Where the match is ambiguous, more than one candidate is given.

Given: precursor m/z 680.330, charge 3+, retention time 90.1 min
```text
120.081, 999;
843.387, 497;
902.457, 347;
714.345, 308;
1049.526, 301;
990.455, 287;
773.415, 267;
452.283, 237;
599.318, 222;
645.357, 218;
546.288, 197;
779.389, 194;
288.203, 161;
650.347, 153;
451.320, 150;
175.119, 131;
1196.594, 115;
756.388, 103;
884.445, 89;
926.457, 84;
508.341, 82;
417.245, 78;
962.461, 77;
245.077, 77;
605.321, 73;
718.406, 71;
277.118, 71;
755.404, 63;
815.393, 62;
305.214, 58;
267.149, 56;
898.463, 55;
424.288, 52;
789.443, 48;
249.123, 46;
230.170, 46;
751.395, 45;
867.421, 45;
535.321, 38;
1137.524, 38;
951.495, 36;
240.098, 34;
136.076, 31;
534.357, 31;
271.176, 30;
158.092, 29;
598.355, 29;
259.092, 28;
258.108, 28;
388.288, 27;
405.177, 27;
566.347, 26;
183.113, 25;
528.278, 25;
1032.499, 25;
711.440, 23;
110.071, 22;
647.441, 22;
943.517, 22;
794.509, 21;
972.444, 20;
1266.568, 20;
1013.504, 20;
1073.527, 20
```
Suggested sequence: (+304.21)-FM(+15.99)DEFFEQVEEIR (99%)
Mods: a TMTpro tag on the N-terminus and oxidation on M2; Formula: C86[13C]7H136N18[15N]2O29S; Calculated mass: 2037.9678 Da; Matched intensity: 85%; Backbone bonds with an ion: 12 of 12; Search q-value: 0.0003; Order not shown by the fragments: none
Peak assignments:
```text
120.081, 999 (imm(F));
843.387, 497 (b4);
902.457, 347 (y7);
714.345, 308 (b3);
1049.526, 301 (y8);
990.455, 287 (b5);
773.415, 267 (y6);
452.283, 237 (b1);
599.318, 222 (b2);
645.357, 218 (y5);
546.288, 197 (y4);
779.389, 194 (b4-CH4SO);
288.203, 161 (y2);
650.347, 153 (b3-CH4SO);
451.320, 150 (n/a);
175.119, 131 (y1);
1196.594, 115 (y9);
756.388, 103 (y6-NH3);
884.445, 89 (y7-H2O);
926.457, 84 (b5-CH4SO);
508.341, 82 (n/a);
417.245, 78 (y3);
962.461, 77 (a5);
245.077, 77 (int(DE));
605.321, 73 (n/a);
718.406, 71 (n/a);
277.118, 71 (int(EF));
755.404, 63 (y6-H2O);
815.393, 62 (a4);
305.214, 58 (cleaved tag);
267.149, 56 (n/a);
898.463, 55 (n/a);
424.288, 52 (a1);
789.443, 48 (n/a);
249.123, 46 (int(EF-CO));
230.170, 46 (n/a);
751.395, 45 (n/a);
867.421, 45 (n/a);
535.321, 38 (b2-CH4SO);
1137.524, 38 (b6);
951.495, 36 (n/a);
240.098, 34 (int(EQ-H2O));
136.076, 31 (n/a);
534.357, 31 (n/a);
271.176, 30 (y2-NH3);
158.092, 29 (y1-NH3);
598.355, 29 (n/a);
259.092, 28 (int(EE));
258.108, 28 (int(EQ));
388.288, 27 (n/a);
405.177, 27 (int(FEQ));
566.347, 26 (n/a);
183.113, 25 (n/a);
528.278, 25 (y4-H2O);
1032.499, 25 (y8-NH3);
711.440, 23 (n/a);
110.071, 22 (n/a);
647.441, 22 (n/a);
943.517, 22 (n/a);
794.509, 21 (n/a);
972.444, 20 (b5-H2O);
1266.568, 20 (b7);
1013.504, 20 (n/a);
1073.527, 20 (b6-CH4SO)
```

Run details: The sample was taken from Rattus norvegicus. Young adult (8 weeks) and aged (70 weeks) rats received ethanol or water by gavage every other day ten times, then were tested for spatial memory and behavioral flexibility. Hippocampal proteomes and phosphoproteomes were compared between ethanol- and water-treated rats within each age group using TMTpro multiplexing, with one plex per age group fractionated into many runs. Conditions of this sample: material: hippocampus; time: young adult (8 weeks old at start); tmt mix: ethanol gavage and water gavage rats; fraction: 19. Peptides were generated by digestion with trypsin. Which instrument? Q Exactive HF.